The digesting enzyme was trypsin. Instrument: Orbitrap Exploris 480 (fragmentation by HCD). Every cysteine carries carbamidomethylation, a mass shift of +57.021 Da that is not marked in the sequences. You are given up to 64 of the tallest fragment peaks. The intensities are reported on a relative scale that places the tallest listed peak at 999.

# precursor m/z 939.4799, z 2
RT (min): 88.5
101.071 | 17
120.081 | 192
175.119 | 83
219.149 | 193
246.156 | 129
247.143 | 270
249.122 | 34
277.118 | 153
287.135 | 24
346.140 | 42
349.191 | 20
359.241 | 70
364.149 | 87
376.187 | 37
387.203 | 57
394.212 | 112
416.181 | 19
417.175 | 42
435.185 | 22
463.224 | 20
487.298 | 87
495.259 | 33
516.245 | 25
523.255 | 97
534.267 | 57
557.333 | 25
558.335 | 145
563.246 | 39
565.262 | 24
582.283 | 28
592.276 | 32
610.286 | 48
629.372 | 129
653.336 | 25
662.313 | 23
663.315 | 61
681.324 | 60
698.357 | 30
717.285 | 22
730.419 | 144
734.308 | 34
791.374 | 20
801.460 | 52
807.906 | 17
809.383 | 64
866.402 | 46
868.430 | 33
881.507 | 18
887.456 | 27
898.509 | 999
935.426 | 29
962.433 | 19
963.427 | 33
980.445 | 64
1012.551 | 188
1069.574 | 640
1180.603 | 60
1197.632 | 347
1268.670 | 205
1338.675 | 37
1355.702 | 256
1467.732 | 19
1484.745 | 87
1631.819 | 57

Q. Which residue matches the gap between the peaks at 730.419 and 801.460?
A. That is a gap of 71.041, so it matches alanine (A) (residue mass 71.037).

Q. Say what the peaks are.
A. 898.509 -> y9, 1069.574 -> y11, 1197.632 -> y12, 247.143 -> b2, 1355.702 -> y14, 1268.670 -> y13, 219.149 -> a2, 120.081 -> F immonium, 1012.551 -> y10, 277.118 -> int. FE, 558.335 -> y5, 730.419 -> y7, 629.372 -> y6, 246.156 -> y2, 394.212 -> b3, 523.255 -> b4, 364.149 -> int. FES, 1484.745 -> y15, 487.298 -> y4, 175.119 -> y1, 359.241 -> y3, 809.383 -> b7, 980.445 -> b9, 663.315 -> b6-H2O, 681.324 -> b6, 1180.603 -> y12-NH3, 1631.819 -> y16, 801.460 -> y8, 610.286 -> b5, 866.402 -> b8, 346.140 -> int. FES-H2O, 1338.675 -> y14-NH3, 376.187 -> int. VFE, 249.122 -> int. FE-CO, 963.427 -> b9-NH3, 495.259 -> a4, 592.276 -> b5-H2O, 287.135 -> int. SAQ, 435.185 -> int. FESA, 791.374 -> b7-H2O, 962.433 -> b9-H2O, 101.071 -> Q immonium

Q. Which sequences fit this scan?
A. FVFESAQGNPATAAQIAR
How sure: 99%

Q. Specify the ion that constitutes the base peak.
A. Assignment for m/z 898.509: y9, i.e. the last 9 residues (PATAAQIAR), charge 1+.